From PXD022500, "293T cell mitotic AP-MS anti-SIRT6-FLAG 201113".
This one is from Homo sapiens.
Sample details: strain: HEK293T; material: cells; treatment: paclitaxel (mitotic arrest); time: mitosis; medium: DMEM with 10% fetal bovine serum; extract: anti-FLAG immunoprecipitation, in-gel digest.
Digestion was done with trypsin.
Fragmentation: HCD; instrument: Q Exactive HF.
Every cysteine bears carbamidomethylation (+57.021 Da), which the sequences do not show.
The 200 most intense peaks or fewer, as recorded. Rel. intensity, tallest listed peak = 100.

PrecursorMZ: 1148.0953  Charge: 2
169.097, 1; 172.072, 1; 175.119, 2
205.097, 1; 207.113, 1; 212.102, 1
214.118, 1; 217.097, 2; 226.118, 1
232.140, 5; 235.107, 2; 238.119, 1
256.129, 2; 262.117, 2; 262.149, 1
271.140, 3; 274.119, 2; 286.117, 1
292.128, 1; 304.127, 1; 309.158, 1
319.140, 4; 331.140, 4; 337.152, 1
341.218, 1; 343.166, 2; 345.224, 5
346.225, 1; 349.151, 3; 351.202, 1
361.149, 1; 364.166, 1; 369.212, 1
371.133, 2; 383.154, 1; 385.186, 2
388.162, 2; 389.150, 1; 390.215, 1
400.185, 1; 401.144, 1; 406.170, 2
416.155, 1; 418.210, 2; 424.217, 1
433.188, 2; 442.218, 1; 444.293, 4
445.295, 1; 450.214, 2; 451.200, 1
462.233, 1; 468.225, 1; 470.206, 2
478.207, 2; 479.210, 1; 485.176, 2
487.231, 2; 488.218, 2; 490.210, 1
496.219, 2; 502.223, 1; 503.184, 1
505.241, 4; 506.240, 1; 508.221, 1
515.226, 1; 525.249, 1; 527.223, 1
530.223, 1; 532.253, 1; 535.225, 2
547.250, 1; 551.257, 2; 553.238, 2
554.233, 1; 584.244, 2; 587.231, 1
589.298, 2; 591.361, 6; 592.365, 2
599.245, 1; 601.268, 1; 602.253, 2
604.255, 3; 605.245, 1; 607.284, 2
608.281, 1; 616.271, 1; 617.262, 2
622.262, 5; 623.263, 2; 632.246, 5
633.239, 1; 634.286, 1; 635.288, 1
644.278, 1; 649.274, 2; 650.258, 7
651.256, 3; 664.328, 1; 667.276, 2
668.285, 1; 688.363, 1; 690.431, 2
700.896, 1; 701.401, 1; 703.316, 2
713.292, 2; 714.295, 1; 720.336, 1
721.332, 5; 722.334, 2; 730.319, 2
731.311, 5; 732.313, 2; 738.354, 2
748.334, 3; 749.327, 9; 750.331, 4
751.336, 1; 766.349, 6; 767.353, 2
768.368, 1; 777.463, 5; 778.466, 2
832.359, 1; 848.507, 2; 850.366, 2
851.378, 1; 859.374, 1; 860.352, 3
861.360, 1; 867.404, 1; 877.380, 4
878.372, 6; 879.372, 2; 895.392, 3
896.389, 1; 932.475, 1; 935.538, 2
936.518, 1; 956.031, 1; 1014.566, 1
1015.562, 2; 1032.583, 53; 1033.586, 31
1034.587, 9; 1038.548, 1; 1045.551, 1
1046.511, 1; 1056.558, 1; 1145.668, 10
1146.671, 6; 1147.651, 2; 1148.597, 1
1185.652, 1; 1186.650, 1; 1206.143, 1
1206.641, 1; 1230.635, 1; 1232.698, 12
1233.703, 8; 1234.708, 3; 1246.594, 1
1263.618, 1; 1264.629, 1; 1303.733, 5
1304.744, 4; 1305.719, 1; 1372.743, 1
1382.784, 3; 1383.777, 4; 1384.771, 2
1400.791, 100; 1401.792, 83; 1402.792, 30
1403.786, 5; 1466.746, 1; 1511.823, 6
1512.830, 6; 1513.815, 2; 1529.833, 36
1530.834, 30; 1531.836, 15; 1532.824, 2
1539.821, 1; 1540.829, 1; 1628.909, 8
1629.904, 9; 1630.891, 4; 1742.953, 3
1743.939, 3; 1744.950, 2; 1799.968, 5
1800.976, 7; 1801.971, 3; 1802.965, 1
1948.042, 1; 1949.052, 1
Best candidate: GGFSFGNVEPASLPSASVFVLGR [0.99]
Modifications: none; Elemental formula: C105H159N27O31; Monoisotopic mass: 2294.1695 Da; Precursor error: +2.8 ppm; Explained intensity: 80%; Backbone bonds with an ion: 20 of 22; Neutral mass: 2294.176 Da; Order not fixed by the main ion series: G1-F3
Peak annotations: {"175.12": "y1", "232.14": "y2", "345.22": "y3", "444.29": "y4", "591.36": "y5", "690.43": "y6", "777.46": "y7", "848.51": "y8", "935.54": "y9", "1032.58": "y10", "1145.67": "y11", "1232.70": "y12", "1303.73": "y13", "1400.79": "y14", "700.90": "y14++", "1529.83": "y15", "1628.91": "y16", "1742.95": "y17", "1799.97": "y18", "262.12": "b3", "349.15": "b4", "496.22": "b5", "553.24": "b6", "766.35": "b8", "895.39": "b9", "1014.57": "y10-H2O", "1015.56": "y10-NH3", "1382.78": "y14-H2O", "1511.82": "y15-H2O", "331.14": "b4-H2O", "478.21": "b5-H2O", "535.23": "b6-H2O", "649.27": "b7-H2O", "650.26": "b7-NH3", "748.33": "b8-H2O", "749.33": "b8-NH3", "877.38": "b9-H2O", "878.37": "b9-NH3", "468.23": "a5", "525.25": "a6", "738.35": "a8", "867.40": "a9", "169.10": "int PA", "172.07": "int GN", "205.10": "int GF", "207.11": "int FS-CO", "214.12": "int NV", "217.10": "int FS-H2O", "235.11": "int FS", "238.12": "int PAS-H2O", "256.13": "int PAS", "271.14": "int GNV", "274.12": "int GFS-H2O", "292.13": "int GFS", "319.14": "int FGN", "369.21": "int PASL", "400.19": "int GNVE", "406.17": "int SFGN", "418.21": "int FGNV", "589.30": "int PSASVF", "346.23": "y3 iso1", "445.30": "y4 iso1", "479.21": "b5-H2O iso1", "592.37": "y5 iso1", "651.26": "b7-NH3 iso1", "701.40": "y14++ iso1", "750.33": "b8-NH3 iso1", "751.34": "b8-NH3 iso2", "767.35": "b8 iso1", "778.47": "y7 iso1", "879.37": "b9-NH3 iso1", "896.39": "b9 iso1", "1033.59": "y10 iso1", "1034.59": "y10 iso2", "1146.67": "y11 iso1", "1233.70": "y12 iso1", "1234.71": "y12 iso2", "1304.74": "y13 iso1", "1383.78": "y14-H2O iso1", "1384.77": "y14-H2O iso2", "1401.79": "y14 iso1", "1402.79": "y14 iso2", "1403.79": "y14 iso3", "1512.83": "y15-H2O iso1", "1530.83": "y15 iso1", "1531.84": "y15 iso2", "1629.90": "y16 iso1", "1800.98": "y18 iso1", "1801.97": "y18 iso2", "1802.97": "y18 iso3"}